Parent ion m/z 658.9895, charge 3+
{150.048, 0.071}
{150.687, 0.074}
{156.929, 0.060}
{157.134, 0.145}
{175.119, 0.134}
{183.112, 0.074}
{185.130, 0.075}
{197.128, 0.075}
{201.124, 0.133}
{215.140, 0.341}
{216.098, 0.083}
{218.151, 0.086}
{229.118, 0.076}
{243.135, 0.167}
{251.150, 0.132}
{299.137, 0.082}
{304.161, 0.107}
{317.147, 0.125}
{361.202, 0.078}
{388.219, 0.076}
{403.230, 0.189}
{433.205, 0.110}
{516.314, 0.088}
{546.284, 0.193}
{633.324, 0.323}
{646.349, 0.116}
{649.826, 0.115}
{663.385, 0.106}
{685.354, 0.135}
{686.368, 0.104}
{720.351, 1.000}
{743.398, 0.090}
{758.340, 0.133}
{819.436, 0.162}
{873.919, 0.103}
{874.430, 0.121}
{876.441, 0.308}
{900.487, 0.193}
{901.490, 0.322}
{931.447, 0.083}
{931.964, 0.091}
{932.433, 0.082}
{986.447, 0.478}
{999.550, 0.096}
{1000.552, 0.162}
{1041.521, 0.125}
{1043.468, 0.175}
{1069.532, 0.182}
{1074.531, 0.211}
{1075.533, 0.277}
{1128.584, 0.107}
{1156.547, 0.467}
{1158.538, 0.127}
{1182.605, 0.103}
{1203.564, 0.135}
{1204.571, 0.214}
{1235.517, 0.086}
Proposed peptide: LDEDRLEDLGVSSLEER (prob. 99%)
Molecular formula: C81H135N23O34
Calculated monoisotopic mass: 1973.9542 Da
Precursor mass error: -3.8 ppm
Explained intensity: 40%
Source protein: Deoxynucleoside triphosphate triphosphohydrolase SAMHD1 (Samhd1, Q60710)
Position in protein: 113-129
Observed mass: 1973.947 Da
Residues the ladder does not order: E3-D8
Fragment matches:
{150.048, 0.071} <?>
{150.687, 0.074} <?>
{156.929, 0.060} <?>
{157.134, 0.145} <?>
{175.119, 0.134} <y1>
{183.112, 0.074} <?>
{185.130, 0.075} <?>
{197.128, 0.075} <?>
{201.124, 0.133} <a2>
{215.140, 0.341} <?>
{216.098, 0.083} <?>
{218.151, 0.086} <?>
{229.118, 0.076} <b2>
{243.135, 0.167} <?>
{251.150, 0.132} <?>
{299.137, 0.082} <?>
{304.161, 0.107} <y2>
{317.147, 0.125} <?>
{361.202, 0.078} <?>
{388.219, 0.076} <?>
{403.230, 0.189} <?>
{433.205, 0.110} <y3>
{516.314, 0.088} <?>
{546.284, 0.193} <y4>
{633.324, 0.323} <y5>
{646.349, 0.116} <?>
{649.826, 0.115} <?>
{663.385, 0.106} <?>
{685.354, 0.135} <?>
{686.368, 0.104} <?>
{720.351, 1.000} <y6>
{743.398, 0.090} <?>
{758.340, 0.133} <?>
{819.436, 0.162} <y7>
{873.919, 0.103} <y15^2>
{874.430, 0.121} <?>
{876.441, 0.308} <y8>
{900.487, 0.193} <?>
{901.490, 0.322} <?>
{931.447, 0.083} <y16^2>
{931.964, 0.091} <?>
{932.433, 0.082} <?>
{986.447, 0.478} <b8>
{999.550, 0.096} <?>
{1000.552, 0.162} <?>
{1041.521, 0.125} <?>
{1043.468, 0.175} <?>
{1069.532, 0.182} <?>
{1074.531, 0.211} <?>
{1075.533, 0.277} <?>
{1128.584, 0.107} <?>
{1156.547, 0.467} <b10>
{1158.538, 0.127} <?>
{1182.605, 0.103} <?>
{1203.564, 0.135} <?>
{1204.571, 0.214} <?>
{1235.517, 0.086} <?>

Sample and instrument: organism=Mus musculus. Digest: trypsin. Mass spectrometer: Orbitrap Exploris 480. Fragmentation method: HCD.